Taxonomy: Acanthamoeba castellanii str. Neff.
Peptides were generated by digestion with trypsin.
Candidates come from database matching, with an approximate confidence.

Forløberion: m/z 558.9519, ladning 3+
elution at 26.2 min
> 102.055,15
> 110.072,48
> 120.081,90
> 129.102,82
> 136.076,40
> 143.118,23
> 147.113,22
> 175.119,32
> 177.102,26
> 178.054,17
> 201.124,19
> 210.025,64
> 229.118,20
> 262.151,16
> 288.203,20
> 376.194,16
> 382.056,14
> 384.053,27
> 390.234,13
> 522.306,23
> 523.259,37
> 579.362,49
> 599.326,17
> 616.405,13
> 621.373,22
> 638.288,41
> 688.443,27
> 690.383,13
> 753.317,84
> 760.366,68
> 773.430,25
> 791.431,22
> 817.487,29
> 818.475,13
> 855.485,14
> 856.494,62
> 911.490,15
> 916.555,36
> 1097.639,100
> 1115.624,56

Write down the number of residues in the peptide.
Length: 15 residues.

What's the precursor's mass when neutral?
The m/z less the proton mass (1.00728), all multiplied by 3, is 1673.834 Da.

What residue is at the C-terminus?
Arginine, R.

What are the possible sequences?
- AVTHLVSTLDDFNSR | 0.99

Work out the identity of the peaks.
  175.119 y1
  262.151 y2
  376.194 y3
  523.259 y4
  638.288 y5
  753.317 y6
  522.306 b5
  621.373 b6
  791.431 b8-H2O
  143.118 a2
  110.072 imm. H
  120.081 imm. F

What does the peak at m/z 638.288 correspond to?
m/z 638.288 is labelled y5, which refers to the last 5 residues (DFNSR), charge 1+.